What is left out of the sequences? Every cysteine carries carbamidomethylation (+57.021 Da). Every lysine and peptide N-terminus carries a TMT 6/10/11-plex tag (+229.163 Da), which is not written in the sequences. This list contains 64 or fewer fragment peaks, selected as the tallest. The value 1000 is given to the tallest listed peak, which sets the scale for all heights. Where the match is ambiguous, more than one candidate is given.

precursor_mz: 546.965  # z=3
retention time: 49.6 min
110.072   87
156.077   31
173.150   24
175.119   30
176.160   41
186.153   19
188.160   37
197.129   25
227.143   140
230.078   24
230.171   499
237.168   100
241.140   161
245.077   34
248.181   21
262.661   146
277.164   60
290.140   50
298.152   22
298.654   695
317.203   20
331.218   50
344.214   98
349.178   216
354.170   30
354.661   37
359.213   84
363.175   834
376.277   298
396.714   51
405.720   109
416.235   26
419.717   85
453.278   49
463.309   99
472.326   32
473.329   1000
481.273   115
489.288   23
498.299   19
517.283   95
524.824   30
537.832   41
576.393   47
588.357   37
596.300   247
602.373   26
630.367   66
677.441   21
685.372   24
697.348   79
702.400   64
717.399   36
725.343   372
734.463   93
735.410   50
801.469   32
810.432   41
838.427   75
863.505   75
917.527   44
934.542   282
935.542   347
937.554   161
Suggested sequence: NHDEIVNDPK - 0.99
Mods: only the fixed ones
Calculated monoisotopic mass: 1637.8779 Da
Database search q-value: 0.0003
From protein: Protein disulfide-isomerase (PDI1, P17967)
Protein positions: 385-394
Species: Saccharomyces cerevisiae
Neutral mass: 1637.873 Da
Order taken from the database: none
Labelled peaks: 376.277 [y1], 473.329 [y2], 237.168 [y2²⁺], 588.357 [y3], 702.400 [y4], 801.469 [y5], 344.214 [b1], 481.273 [b2], 241.140 [b2²⁺], 596.300 [b3], 298.654 [b3²⁺], 725.343 [b4], 363.175 [b4²⁺], 838.427 [b5], 419.717 [b5²⁺], 685.372 [y4-NH3], 290.140 [b3-NH3²⁺], 354.170 [b4-H2O²⁺], 354.661 [b4-NH3²⁺], 453.278 [a2], 697.348 [a4], 810.432 [a5], 230.078 [int. ND], 245.077 [int. DE], 110.072 [immonium H], 230.171 [intact tag]

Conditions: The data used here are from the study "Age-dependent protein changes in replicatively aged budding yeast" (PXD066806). This one is from Saccharomyces cerevisiae. The study asks which nuclear proteins change in abundance in the earliest stages of replicative aging in budding yeast. Nuclei from young daughter cells (about 0-2 generations) and moderately aged mother cells (about 6-7 generations) from mini-chemostat aging devices were compared by TMT proteomics, with 5 biological replicates per group multiplexed together. Sample conditions: strain: BY4743 (diploid); material: isolated nuclei. Cleaved with trypsin. The mass spectrometer was Q Exactive.